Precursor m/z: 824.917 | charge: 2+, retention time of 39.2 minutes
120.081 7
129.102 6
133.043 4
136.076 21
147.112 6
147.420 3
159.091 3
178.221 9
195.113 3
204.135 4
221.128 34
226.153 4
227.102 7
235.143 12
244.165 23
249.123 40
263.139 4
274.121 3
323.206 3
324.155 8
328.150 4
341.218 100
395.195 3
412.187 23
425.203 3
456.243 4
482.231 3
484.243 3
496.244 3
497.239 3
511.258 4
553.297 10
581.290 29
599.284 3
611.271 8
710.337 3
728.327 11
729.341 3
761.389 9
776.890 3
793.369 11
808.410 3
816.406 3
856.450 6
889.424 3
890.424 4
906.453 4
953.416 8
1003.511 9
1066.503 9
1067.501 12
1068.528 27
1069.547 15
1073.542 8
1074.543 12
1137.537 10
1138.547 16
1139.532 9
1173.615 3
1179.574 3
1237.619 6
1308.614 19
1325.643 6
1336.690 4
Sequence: PPETGVPDLC[+57.0215]LEPPK
Posterior probability: 99%
Formula: C73H117N17O24S; Calculated mass: 1647.8178 Da; Backbone bonds with an ion: 11 of 14; Residues whose order the peaks leave open: P7-D8, C10-L11
Peaks accounted for:
mz,ion
147.112,y1+
244.165,y2+
341.218,y3+
856.450,y7+
1068.528,y9+
195.113,b2+
324.155,b3+
425.203,b4+
482.231,b5+
581.290,b6+
793.369,b8+
906.453,b9+
1179.574,b11+
1308.614,b12+
129.102,y1-H2O+
226.153,y2-H2O+
323.206,y3-H2O+
553.297,a6+
816.406,prec-NH3++
227.102,internal PE
274.121,internal LC[+57.0215]
328.150,internal PET
484.243,internal PETGV
599.284,internal PDLC[+57.0215]L
728.327,internal PDLC[+57.0215]LE
133.043,imm C(cam)
729.341,internal PDLC[+57.0215]LE isotope
1069.547,y9+ isotope

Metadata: The sample: run type: standard; material: synthetic tryptic peptide pool. Peptides were fragmented with HCD and the spectra were recorded on Orbitrap Fusion ETD. Sample: chemically synthesised peptides.